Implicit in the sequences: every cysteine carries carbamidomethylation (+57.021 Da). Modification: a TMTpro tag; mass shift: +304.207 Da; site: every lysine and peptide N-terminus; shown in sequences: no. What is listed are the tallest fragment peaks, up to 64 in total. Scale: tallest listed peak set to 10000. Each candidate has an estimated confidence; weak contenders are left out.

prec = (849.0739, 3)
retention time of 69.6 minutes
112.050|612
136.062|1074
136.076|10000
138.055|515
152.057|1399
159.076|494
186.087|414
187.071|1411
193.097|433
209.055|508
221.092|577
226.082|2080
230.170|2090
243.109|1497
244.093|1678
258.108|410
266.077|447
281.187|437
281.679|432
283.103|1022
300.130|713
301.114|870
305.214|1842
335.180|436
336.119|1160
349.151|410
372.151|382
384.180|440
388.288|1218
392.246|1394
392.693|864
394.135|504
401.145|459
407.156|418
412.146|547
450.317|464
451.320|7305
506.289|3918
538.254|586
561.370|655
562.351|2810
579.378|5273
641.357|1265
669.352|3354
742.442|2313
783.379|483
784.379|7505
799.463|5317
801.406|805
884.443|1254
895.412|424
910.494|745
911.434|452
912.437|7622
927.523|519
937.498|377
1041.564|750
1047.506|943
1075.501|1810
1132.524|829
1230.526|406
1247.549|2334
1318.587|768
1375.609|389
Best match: SNYDQYGDAGENQGYQK
Chance of being right: 0.99
Close rivals: none found
Formula: C97[13C]14H163N25[15N]4O39; Theoretical neutral mass: 2544.2014 Da; Explained intensity: 83%; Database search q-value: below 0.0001; Taxon: Homo sapiens; Observed mass: 2544.200 Da; Stretches of unproven order: none
Peak labels:
112.050|612 (?)
136.062|1074 (?)
136.076|10000 (immonium Y)
138.055|515 (?)
152.057|1399 (?)
159.076|494 (int. DA-CO)
186.087|414 (int. QG)
187.071|1411 (int. DA)
193.097|433 (int. YG-CO)
209.055|508 (?)
221.092|577 (int. YG)
226.082|2080 (?)
230.170|2090 (?)
243.109|1497 (int. NQ)
244.093|1678 (int. DQ)
258.108|410 (int. AGE)
266.077|447 (?)
281.187|437 (?)
281.679|432 (y2-NH3^2)
283.103|1022 (int. GEN-H2O)
300.130|713 (int. NQG)
301.114|870 (int. GEN)
305.214|1842 (cleaved tag)
335.180|436 (?)
336.119|1160 (int. YGD)
349.151|410 (int. QYG)
372.151|382 (int. ENQ)
384.180|440 (?)
388.288|1218 (?)
392.246|1394 (b1)
392.693|864 (?)
394.135|504 (?)
401.145|459 (?)
407.156|418 (int. YDQ)
412.146|547 (?)
450.317|464 (?)
451.320|7305 (y1)
506.289|3918 (b2)
538.254|586 (?)
561.370|655 (y2-H2O)
562.351|2810 (y2-NH3)
579.378|5273 (y2)
641.357|1265 (a3)
669.352|3354 (b3)
742.442|2313 (y3)
783.379|483 (?)
784.379|7505 (b4)
799.463|5317 (y4)
801.406|805 (?)
884.443|1254 (a5)
895.412|424 (b5-NH3)
910.494|745 (y5-NH3)
911.434|452 (?)
912.437|7622 (b5)
927.523|519 (y5)
937.498|377 (?)
1041.564|750 (y6)
1047.506|943 (a6)
1075.501|1810 (b6)
1132.524|829 (b7)
1230.526|406 (b8-NH3)
1247.549|2334 (b8)
1318.587|768 (b9)
1375.609|389 (b10)

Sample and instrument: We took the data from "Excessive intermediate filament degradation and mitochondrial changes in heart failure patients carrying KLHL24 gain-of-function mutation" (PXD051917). Sampled organism(s): Homo sapiens. Peptides were produced with trypsin as the protease. Run on Orbitrap Exploris 480, fragmented with HCD.